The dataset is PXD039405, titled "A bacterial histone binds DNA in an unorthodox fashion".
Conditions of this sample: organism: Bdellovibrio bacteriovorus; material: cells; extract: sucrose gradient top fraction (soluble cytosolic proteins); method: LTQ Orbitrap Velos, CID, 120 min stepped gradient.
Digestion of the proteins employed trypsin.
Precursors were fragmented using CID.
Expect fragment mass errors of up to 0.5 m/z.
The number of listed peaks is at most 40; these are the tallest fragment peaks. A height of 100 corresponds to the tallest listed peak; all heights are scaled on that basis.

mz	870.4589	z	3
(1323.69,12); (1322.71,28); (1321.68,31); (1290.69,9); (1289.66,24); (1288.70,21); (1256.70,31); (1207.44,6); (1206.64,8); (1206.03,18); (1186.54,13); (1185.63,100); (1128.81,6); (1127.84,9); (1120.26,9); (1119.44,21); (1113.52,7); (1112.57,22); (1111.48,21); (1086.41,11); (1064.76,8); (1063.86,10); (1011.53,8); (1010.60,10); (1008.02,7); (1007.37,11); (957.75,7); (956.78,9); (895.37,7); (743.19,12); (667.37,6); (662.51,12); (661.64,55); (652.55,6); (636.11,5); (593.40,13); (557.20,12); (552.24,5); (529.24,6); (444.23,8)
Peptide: AQGVQLTAK(+58.01)LGYPITDDLDIYTR (70%)
Observed mass: 2608.355 Da
Matched peaks:
552.24 → y4
636.11 → b12-H2O^2
652.55 → y11-H2O^2
661.64 → y11^2
667.37 → y5
743.19 → y12^2
895.37 → y7
956.78 → y16^2
1007.37 → y17^2
1010.60 → y8
1011.53 → y8 13C
1063.86 → y18^2
1086.41 → b20^2
1111.48 → y9
1127.84 → y19^2
1206.03 → y21^2
1206.64 → y10-H2O
1288.70 → b12
1321.68 → y11
1322.71 → y11 13C